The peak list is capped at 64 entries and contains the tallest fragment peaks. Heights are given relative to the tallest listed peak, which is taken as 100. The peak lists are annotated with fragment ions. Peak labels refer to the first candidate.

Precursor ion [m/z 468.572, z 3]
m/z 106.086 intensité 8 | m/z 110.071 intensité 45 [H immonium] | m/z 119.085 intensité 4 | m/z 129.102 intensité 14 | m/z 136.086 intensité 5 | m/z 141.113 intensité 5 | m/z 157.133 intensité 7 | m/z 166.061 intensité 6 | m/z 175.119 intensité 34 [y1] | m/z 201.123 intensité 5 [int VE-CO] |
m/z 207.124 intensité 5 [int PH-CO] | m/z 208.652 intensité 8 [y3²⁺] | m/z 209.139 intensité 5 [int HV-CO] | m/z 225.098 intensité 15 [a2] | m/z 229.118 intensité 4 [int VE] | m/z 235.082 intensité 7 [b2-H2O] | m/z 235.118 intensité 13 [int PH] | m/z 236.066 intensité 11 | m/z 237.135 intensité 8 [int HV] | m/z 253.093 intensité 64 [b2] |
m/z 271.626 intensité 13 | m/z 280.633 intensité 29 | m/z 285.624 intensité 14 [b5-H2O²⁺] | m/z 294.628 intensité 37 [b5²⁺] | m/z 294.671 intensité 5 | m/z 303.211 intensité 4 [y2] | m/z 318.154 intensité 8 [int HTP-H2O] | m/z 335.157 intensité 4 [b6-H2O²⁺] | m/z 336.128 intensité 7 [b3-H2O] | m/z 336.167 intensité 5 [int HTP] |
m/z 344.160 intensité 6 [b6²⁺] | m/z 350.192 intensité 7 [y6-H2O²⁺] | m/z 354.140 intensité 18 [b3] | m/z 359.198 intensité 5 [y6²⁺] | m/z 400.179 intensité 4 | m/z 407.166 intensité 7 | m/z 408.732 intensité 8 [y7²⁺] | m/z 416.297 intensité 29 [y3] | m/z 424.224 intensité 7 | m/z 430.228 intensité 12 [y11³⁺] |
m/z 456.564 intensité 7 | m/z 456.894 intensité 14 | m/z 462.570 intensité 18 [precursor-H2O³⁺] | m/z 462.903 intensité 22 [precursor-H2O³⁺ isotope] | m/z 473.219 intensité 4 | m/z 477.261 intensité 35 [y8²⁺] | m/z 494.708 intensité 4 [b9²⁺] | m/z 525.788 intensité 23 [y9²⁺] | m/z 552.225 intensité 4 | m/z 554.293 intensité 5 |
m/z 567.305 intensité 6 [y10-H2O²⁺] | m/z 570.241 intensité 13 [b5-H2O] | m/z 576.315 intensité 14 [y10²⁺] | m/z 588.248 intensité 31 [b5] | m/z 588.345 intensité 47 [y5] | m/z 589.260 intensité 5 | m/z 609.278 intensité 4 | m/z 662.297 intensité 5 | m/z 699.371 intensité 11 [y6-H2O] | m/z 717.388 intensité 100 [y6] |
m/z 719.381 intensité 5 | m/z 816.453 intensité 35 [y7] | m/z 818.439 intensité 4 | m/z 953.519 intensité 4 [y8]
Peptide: DHTPHVEGDLKR
Confidence: confident
Modified residues: none
Chemical formula: C59H94N20O20
Calculated mass: 1402.6953 Da
Share of listed intensity explained: 80%
Cleavages seen: 10 of 11
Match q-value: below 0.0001
Protein: Catalase (BATR1942_17275, A0ABM5M2Q5)
Position in protein: 437-448
Residues the ladder does not order: G8-D9

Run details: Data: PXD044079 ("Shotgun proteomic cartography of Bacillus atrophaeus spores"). The sample analysed here came from Bacillus atrophaeus ATCC 9372. Experimental condition: strain: ATCC 9372; material: spores; extract: SDS-PAGE single band, trypsin digest. Digestion: trypsin. Instrument used: Q Exactive HF.